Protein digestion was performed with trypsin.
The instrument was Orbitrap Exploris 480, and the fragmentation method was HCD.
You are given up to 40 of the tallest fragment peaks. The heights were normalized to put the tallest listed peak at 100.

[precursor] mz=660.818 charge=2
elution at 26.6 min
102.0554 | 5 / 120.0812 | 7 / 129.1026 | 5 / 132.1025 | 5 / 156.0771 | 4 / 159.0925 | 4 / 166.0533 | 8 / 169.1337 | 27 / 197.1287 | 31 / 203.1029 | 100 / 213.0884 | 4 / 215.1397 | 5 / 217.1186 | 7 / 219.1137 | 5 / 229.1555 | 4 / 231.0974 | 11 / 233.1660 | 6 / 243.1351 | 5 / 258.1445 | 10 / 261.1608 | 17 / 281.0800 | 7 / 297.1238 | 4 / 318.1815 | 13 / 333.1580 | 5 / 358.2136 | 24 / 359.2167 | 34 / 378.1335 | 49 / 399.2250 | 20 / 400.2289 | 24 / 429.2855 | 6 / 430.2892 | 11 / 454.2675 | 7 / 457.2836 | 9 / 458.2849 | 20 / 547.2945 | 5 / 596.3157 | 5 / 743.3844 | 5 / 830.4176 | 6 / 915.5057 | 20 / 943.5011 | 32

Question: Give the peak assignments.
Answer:
378.1335 y3
943.5011 b8
915.5057 a8
166.0533 y1
281.0800 y2
120.0812 immonium F
830.4176 b7
743.3844 b6
596.3157 b5
102.0554 a1

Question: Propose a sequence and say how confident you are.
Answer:
1) ERNPVFSLPDM(+15.99)	99%